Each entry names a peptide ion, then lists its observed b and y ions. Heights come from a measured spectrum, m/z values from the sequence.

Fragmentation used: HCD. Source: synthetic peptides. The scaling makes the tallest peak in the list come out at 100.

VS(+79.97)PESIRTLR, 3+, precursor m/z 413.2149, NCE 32
- m/z 175.119, Int. 26 y1
- m/z 267.074, Int. 8 b2
- m/z 288.203, Int. 4 y2
- m/z 329.722, Int. 4 y5++
- m/z 373.238, Int. 33 y6++
- m/z 389.251, Int. 6 y3
- m/z 437.759, Int. 44 y7++
- m/z 486.285, Int. 100 y8++
- m/z 745.468, Int. 3 y6

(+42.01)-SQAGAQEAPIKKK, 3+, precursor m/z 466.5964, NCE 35
- m/z 147.113, Int. 25 y1
- m/z 258.108, Int. 37 b2
- m/z 275.208, Int. 30 y2
- m/z 307.223, Int. 26 y5++
- m/z 329.146, Int. 28 b3
- m/z 342.742, Int. 10 y6++
- m/z 386.167, Int. 18 b4
- m/z 403.303, Int. 37 y3
- m/z 457.204, Int. 11 b5
- m/z 471.293, Int. 13 y8++
- m/z 506.811, Int. 15 y9++
- m/z 516.387, Int. 13 y4
- m/z 535.322, Int. 50 y10++
- m/z 570.840, Int. 40 y11++
- m/z 613.440, Int. 100 y5
- m/z 684.477, Int. 56 y6
- m/z 813.519, Int. 43 y7
- m/z 941.578, Int. 10 y8
- m/z 1069.636, Int. 6 y10

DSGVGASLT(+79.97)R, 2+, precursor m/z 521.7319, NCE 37
- m/z 175.119, Int. 71 y1
- m/z 203.066, Int. 28 b2
- m/z 260.088, Int. 69 b3
- m/z 359.156, Int. 12 b4
- m/z 556.249, Int. 17 y4
- m/z 627.286, Int. 16 y5
- m/z 684.308, Int. 100 y6

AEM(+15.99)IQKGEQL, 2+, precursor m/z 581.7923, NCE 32
- m/z 132.102, Int. 19 y1
- m/z 201.087, Int. 65 b2
- m/z 260.160, Int. 18 y2
- m/z 348.122, Int. 100 b3
- m/z 461.206, Int. 11 b4
- m/z 546.274, Int. 10 y9++
- m/z 574.320, Int. 56 y5
- m/z 702.378, Int. 43 y6
- m/z 774.381, Int. 12 b7
- m/z 815.462, Int. 49 y7
- m/z 903.424, Int. 41 b8
- m/z 962.498, Int. 33 y8
- m/z 1031.483, Int. 11 b9

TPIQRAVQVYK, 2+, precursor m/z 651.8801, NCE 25
- m/z 147.113, Int. 53 y1
- m/z 199.108, Int. 4 b2
- m/z 310.176, Int. 100 y2
- m/z 312.192, Int. 5 b3
- m/z 409.245, Int. 30 y3
- m/z 440.250, Int. 2 b4
- m/z 447.761, Int. 55 b8++
- m/z 496.288, Int. 5 y8++
- m/z 497.296, Int. 78 b9++
- m/z 537.303, Int. 22 y4
- m/z 552.830, Int. 12 y9++
- m/z 578.827, Int. 30 b10++
- m/z 596.352, Int. 6 b5
- m/z 601.356, Int. 33 y10++
- m/z 636.372, Int. 7 y5
- m/z 667.389, Int. 7 b6
- m/z 707.409, Int. 5 y6
- m/z 766.457, Int. 27 b7
- m/z 863.510, Int. 5 y7
- m/z 894.516, Int. 38 b8
- m/z 991.568, Int. 10 y8
- m/z 993.584, Int. 86 b9
- m/z 1104.652, Int. 7 y9
- m/z 1156.647, Int. 49 b10

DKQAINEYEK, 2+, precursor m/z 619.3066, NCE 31
- m/z 147.113, Int. 17 y1
- m/z 244.129, Int. 36 b2
- m/z 276.155, Int. 10 y2
- m/z 372.188, Int. 29 b3
- m/z 439.219, Int. 17 y3
- m/z 443.225, Int. 9 b4
- m/z 497.746, Int. 1 y8++
- m/z 556.309, Int. 8 b5
- m/z 561.793, Int. 23 y9++
- m/z 568.261, Int. 10 y4
- m/z 682.304, Int. 34 y5
- m/z 795.388, Int. 36 y6
- m/z 799.394, Int. 5 b7
- m/z 866.425, Int. 100 y7
- m/z 962.458, Int. 2 b8
- m/z 994.484, Int. 64 y8
- m/z 1091.500, Int. 5 b9

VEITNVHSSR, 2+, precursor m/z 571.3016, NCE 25
- m/z 175.119, Int. 5 y1
- m/z 229.118, Int. 98 b2
- m/z 262.151, Int. 6 y2
- m/z 342.202, Int. 19 b3
- m/z 349.183, Int. 28 y3
- m/z 350.180, Int. 7 y6++
- m/z 400.704, Int. 27 y7++
- m/z 443.250, Int. 9 b4
- m/z 457.246, Int. 100 y8++
- m/z 486.242, Int. 55 y4
- m/z 521.767, Int. 37 y9++
- m/z 557.293, Int. 8 b5
- m/z 585.310, Int. 23 y5
- m/z 656.361, Int. 9 b6
- m/z 699.353, Int. 37 y6
- m/z 793.420, Int. 11 b7
- m/z 800.401, Int. 80 y7
- m/z 880.452, Int. 2 b8
- m/z 913.485, Int. 56 y8
- m/z 967.484, Int. 1 b9
- m/z 1042.528, Int. 7 y9

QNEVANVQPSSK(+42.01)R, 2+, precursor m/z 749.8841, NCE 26
- m/z 175.119, Int. 4 y1
- m/z 243.109, Int. 10 b2
- m/z 345.224, Int. 2 y2
- m/z 372.151, Int. 18 b3
- m/z 432.257, Int. 3 y3
- m/z 471.220, Int. 12 b4
- m/z 519.289, Int. 3 y4
- m/z 542.257, Int. 7 b5
- m/z 616.341, Int. 100 y5
- m/z 656.300, Int. 4 b6
- m/z 744.400, Int. 63 y6
- m/z 755.368, Int. 8 b7
- m/z 843.468, Int. 20 y7
- m/z 883.427, Int. 7 b8
- m/z 957.511, Int. 37 y8
- m/z 1028.548, Int. 58 y9
- m/z 1127.617, Int. 18 y10
- m/z 1256.659, Int. 12 y11

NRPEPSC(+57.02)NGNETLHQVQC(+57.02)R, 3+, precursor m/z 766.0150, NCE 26
- m/z 175.119, Int. 10 y1
- m/z 271.151, Int. 45 b2
- m/z 414.201, Int. 60 y6++
- m/z 463.208, Int. 25 y3
- m/z 470.743, Int. 5 y7++
- m/z 497.247, Int. 35 b4
- m/z 521.267, Int. 40 y8++
- m/z 562.277, Int. 50 y4
- m/z 563.738, Int. 5 b10++
- m/z 628.260, Int. 35 b11++
- m/z 678.784, Int. 40 b12++
- m/z 690.335, Int. 85 y5
- m/z 728.341, Int. 10 y12++
- m/z 735.326, Int. 20 b13++
- m/z 803.855, Int. 75 b14++
- m/z 827.394, Int. 100 y6
- m/z 867.884, Int. 60 b15++
- m/z 900.399, Int. 70 y15++
- m/z 917.418, Int. 50 b16++
- m/z 940.478, Int. 30 y7
- m/z 981.448, Int. 20 b17++
- m/z 1013.447, Int. 55 y17++
- m/z 1041.526, Int. 25 y8
- m/z 1255.512, Int. 10 b11
- m/z 1469.644, Int. 20 b13

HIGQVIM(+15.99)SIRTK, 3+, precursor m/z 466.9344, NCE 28
- m/z 147.113, Int. 12 y1
- m/z 218.619, Int. 3 b4++
- m/z 248.160, Int. 2 y2
- m/z 251.150, Int. 16 b2
- m/z 268.153, Int. 4 b5++
- m/z 302.692, Int. 3 y5++
- m/z 324.695, Int. 8 b6++
- m/z 376.210, Int. 13 y6++
- m/z 398.213, Int. 4 b7++
- m/z 404.262, Int. 7 y3
- m/z 432.752, Int. 10 y7++
- m/z 436.230, Int. 48 b4
- m/z 482.286, Int. 3 y8++
- m/z 517.346, Int. 6 y4
- m/z 535.299, Int. 100 b5
- m/z 546.316, Int. 2 y9++
- m/z 574.826, Int. 25 y10++
- m/z 576.321, Int. 2 b10++
- m/z 604.378, Int. 47 y5
- m/z 626.845, Int. 2 b11++
- m/z 631.368, Int. 13 y11++
- m/z 648.383, Int. 21 b6
- m/z 751.413, Int. 69 y6
- m/z 795.418, Int. 1 b7
- m/z 864.497, Int. 11 y7
- m/z 963.566, Int. 3 y8

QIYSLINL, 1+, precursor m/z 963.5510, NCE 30
- m/z 242.150, Int. 100 b2
- m/z 246.145, Int. 26 y2
- m/z 405.213, Int. 52 b3
- m/z 492.245, Int. 55 b4
- m/z 605.329, Int. 61 b5
- m/z 718.413, Int. 21 b6